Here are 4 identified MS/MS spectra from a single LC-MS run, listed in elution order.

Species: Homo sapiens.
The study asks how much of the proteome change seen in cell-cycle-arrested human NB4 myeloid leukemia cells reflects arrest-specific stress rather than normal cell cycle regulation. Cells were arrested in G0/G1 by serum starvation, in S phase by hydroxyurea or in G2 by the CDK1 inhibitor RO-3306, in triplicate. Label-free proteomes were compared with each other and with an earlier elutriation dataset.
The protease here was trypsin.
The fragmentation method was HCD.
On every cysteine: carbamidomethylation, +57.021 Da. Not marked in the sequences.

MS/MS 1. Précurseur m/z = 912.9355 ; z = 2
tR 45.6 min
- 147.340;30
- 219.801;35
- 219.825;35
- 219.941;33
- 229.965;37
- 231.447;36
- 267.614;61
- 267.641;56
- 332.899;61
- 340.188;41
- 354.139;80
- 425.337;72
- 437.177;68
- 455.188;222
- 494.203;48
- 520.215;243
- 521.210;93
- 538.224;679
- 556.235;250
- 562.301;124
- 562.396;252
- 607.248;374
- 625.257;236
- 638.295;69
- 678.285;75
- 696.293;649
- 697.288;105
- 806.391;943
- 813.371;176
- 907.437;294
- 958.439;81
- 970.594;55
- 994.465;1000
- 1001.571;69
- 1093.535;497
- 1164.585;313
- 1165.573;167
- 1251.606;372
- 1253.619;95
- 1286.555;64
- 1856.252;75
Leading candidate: QNQTTSAVSTPASSETSK picked at isotope +1 - 90%
Theoretical neutral mass: 1822.8545 Da; Explained intensity: 51%; Protein match: E3 SUMO-protein ligase RanBP2 (RANBP2, P49792)
Annotated peaks:
354.139 b3-17
455.188 b4-17
556.235 b5-17
638.295 y6
806.391 y8
813.371 b8-17
907.437 y9
994.465 y10
1093.535 y11
1164.585 y12
1251.606 y13

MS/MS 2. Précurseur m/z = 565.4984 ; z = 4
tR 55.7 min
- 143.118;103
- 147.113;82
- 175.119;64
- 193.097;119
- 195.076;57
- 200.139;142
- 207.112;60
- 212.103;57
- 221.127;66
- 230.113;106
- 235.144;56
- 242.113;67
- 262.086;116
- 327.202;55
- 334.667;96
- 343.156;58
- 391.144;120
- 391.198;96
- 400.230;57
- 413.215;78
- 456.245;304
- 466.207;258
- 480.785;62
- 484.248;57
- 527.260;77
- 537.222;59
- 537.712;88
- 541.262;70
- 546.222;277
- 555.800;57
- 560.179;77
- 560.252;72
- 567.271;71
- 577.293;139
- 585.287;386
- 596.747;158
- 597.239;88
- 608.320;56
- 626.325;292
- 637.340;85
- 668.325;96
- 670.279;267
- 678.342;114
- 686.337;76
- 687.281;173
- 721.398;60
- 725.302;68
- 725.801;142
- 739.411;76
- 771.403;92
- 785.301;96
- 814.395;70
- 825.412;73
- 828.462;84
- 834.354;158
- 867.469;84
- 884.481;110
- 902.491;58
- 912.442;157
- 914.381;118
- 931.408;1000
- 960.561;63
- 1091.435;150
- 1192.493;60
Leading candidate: (+42.01)-M(+15.99)TGTLETQFTCPFCNHEK - 90%
Theoretical neutral mass: 2257.9442 Da; Explained intensity: 47%; Protein match: Transcription elongation factor 1 homolog (ELOF1, P60002)
Annotated peaks:
147.113 y1
207.112 y3^2
212.103 int(TQ-18)
230.113 int(TQ)
262.086 int(TC)
413.215 y3
466.207 y7^2
527.260 y4
537.222 y8-18^2
537.712 y8-17^2
546.222 y8^2
596.747 y9^2
670.279 y10^2
687.281 y5
725.302 y11-18^2
725.801 y11-17^2
785.301 int(PFCNHE)
834.354 y6
914.381 y7-17
931.408 y7
1091.435 y8
1192.493 y9

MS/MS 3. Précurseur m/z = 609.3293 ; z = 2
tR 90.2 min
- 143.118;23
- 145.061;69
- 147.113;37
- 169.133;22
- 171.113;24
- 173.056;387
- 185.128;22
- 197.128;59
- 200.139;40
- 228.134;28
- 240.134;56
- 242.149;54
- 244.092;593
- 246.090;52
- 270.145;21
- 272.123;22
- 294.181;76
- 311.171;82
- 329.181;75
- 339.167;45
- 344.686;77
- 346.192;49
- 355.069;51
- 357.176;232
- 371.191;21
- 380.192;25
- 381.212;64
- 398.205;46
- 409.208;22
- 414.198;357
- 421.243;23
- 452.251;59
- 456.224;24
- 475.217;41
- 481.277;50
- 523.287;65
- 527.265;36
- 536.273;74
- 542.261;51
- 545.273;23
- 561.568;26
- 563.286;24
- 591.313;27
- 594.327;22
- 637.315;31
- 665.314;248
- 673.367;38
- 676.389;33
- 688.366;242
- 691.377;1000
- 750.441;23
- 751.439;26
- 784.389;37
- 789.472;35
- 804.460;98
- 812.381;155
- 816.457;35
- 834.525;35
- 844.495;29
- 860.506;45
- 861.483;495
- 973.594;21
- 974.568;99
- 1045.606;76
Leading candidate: (+43.01)-EALGIPAAASFK - 99%
Theoretical neutral mass: 1216.6452 Da; Explained intensity: 70%; Protein match: Bifunctional purine biosynthesis protein ATIC (ATIC, P31939)
Annotated peaks:
143.118 int(LG-28)
145.061 a1
147.113 y1
171.113 int(LG)
173.056 b1
185.128 int(AL)
240.134 int(PAA)
242.149 int(ALG)
244.092 b2
294.181 y2
311.171 int(PAAA)
329.181 a3
339.167 b3-18
346.192 y7^2
357.176 b3
381.212 y3
398.205 int(PAAAS)
414.198 b4
452.251 y4
523.287 y5
545.273 int(PAAASF)
594.327 y6
673.367 y7-18
691.377 y7
804.460 y8
861.483 y9
974.568 y10
1045.606 y11

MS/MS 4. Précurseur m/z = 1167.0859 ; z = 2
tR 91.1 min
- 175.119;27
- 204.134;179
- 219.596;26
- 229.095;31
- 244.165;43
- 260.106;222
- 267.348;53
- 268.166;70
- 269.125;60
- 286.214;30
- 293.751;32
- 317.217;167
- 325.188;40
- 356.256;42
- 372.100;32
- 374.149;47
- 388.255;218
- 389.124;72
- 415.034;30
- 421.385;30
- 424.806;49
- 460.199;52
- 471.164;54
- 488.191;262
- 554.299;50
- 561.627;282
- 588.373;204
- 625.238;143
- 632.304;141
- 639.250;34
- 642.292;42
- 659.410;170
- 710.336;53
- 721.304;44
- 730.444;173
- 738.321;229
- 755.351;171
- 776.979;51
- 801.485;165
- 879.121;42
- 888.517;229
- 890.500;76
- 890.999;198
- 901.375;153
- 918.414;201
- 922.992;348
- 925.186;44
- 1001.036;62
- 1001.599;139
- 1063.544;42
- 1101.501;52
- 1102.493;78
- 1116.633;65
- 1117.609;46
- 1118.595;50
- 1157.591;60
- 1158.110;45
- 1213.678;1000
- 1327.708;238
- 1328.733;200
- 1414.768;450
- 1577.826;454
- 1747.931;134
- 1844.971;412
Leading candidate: VCNNPGLYSNPDLSAAASLALGK picked at isotope +1 - 90%
Theoretical neutral mass: 2331.1529 Da; Explained intensity: 78%; Protein match: Condensin complex subunit 1 (NCAPD2, Q15021)
Annotated peaks:
204.134 y2
229.095 int(NN)
260.106 b2
268.166 int(PGL)
269.125 int(NPG)
317.217 y3
374.149 b3
388.255 y4
389.124 int(CNN)
460.199 a4
471.164 b4-17
488.191 b4
588.373 y6
625.238 b6-17
632.304 int(PGLYSN)
659.410 y7
730.444 y8
738.321 b7-17
755.351 b7
801.485 y9
888.517 y10
901.375 b8-17
918.414 b8
922.992 y19^2
1001.599 y11
1116.633 y12
1157.591 precursor-18^2
1213.678 y13
1327.708 y14
1414.768 y15
1577.826 y16
1747.931 y18
1844.971 y19